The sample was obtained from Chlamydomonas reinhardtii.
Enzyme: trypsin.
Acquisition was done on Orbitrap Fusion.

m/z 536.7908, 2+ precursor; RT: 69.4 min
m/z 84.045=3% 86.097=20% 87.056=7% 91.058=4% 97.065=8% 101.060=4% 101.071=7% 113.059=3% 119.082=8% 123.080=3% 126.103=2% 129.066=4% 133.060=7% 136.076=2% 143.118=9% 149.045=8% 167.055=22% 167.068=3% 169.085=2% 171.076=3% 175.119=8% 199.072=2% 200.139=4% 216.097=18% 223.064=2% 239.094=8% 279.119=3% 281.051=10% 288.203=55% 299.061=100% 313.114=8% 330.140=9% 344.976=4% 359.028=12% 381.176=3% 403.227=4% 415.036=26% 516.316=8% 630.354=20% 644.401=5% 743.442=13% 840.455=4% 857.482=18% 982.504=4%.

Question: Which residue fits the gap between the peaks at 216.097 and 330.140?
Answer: The residue matching the gap of 114.043 is asparagine (N), residue mass 114.043.

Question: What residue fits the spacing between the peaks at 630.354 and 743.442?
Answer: The residue matching the gap of 113.088 is leucine or isoleucine (L/I), residue mass 113.084.

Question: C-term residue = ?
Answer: It is arginine (R).

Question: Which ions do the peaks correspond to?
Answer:
86.10 immonium L/I
87.06 immonium N
175.12 y1
199.07 b2-NH3
216.10 b2
288.20 y2
313.11 b3-NH3
330.14 b3
403.23 y3
516.32 y4
630.35 y5
743.44 y6
840.46 y7-NH3
857.48 y7

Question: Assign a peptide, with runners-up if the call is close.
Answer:
  TNNLNLDIR | 0.99